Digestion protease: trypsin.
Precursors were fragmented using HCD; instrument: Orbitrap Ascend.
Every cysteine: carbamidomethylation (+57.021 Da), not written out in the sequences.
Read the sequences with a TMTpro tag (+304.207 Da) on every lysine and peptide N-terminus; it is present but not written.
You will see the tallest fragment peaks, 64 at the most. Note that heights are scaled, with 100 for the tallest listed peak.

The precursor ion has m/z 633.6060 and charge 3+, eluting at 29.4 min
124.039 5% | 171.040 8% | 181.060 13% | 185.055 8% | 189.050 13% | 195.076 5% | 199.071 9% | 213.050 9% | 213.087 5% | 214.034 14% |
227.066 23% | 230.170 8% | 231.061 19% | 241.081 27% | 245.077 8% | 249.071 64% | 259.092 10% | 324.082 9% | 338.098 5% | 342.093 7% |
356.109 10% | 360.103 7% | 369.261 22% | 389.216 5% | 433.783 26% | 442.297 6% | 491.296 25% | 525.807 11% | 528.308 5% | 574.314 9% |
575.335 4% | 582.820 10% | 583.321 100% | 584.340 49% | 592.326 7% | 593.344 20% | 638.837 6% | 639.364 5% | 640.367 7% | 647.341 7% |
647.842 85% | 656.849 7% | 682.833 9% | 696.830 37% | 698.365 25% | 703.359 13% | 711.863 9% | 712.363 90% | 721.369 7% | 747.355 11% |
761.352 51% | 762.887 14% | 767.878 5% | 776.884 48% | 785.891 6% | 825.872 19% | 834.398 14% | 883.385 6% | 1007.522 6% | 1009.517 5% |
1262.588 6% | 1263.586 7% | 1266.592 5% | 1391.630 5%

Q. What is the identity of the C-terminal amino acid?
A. D, aspartate.

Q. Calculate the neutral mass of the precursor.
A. Take the m/z, subtract 1.00728, multiply what remains by 3, and you get 1897.796 Da.

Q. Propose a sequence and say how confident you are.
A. KEDS[Phospho]DEEEDD 99%

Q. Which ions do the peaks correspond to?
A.
227.066,ED-H2O internal
231.061,y(2)-H2O
241.081,EE-H2O internal
245.077,ED internal
249.071,y(2)
259.092,EE internal
360.103,y(3)-H2O
369.261,b(1)++
433.783,b(2)++
491.296,b(3)++
525.807,b(4)-H3PO4++
583.321,b(5)-H3PO4++
647.842,b(6)-H3PO4++
696.830,b(6)++
712.363,b(7)-H3PO4++
761.352,b(7)++
776.884,b(8)-H3PO4++
825.872,b(8)++
834.398,b(9)-H3PO4++
883.385,b(9)++

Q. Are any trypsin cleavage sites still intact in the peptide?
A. Missed cleavages: 1; C-terminal to K1.

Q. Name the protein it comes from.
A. Nucleolin (NCL, P19338), residues 142 to 151.

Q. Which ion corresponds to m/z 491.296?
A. The peak at m/z 491.296 is b(3)++: the first 3 residues (KED), charge 2+.